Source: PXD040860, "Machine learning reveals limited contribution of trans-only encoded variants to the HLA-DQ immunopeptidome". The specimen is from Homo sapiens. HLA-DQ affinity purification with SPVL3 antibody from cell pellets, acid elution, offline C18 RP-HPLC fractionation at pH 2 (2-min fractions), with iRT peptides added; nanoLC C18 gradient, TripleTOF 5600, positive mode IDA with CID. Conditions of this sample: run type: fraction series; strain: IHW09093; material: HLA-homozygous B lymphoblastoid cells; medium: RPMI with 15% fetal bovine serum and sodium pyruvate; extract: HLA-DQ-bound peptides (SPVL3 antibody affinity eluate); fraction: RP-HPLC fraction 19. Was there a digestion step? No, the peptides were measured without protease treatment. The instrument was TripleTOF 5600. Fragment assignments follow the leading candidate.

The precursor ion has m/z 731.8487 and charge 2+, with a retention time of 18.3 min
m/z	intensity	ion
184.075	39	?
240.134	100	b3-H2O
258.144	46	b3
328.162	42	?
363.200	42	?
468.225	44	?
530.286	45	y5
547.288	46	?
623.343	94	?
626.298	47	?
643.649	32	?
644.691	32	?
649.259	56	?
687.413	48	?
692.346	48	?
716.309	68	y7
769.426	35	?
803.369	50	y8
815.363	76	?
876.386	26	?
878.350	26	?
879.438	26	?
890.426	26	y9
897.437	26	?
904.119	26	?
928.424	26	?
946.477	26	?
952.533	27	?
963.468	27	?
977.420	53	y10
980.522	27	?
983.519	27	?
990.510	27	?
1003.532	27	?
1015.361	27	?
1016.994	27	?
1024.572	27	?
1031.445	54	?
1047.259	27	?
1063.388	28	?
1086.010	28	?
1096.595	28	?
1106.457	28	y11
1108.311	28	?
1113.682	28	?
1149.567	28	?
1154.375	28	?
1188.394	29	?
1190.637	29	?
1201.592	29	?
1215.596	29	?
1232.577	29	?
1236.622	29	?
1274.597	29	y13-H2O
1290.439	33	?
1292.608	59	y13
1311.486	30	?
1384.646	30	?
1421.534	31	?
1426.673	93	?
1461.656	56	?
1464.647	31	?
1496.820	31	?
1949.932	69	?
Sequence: VASVESSSGEAFHVG
Conf.: 99%
Not ruled out: n/a
Mods: none
Molecular formula: C62H95N17O24
Calculated mass: 1461.6736 Da
Bond coverage: 8 of 14
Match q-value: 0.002
Source protein: Alpha-2-HS-glycoprotein (AHSG, P12763)
Organism: Bos taurus
Precursor neutral mass: 1461.683 Da
Stretches of unproven order: V1-A2, G9-E10, A11-G15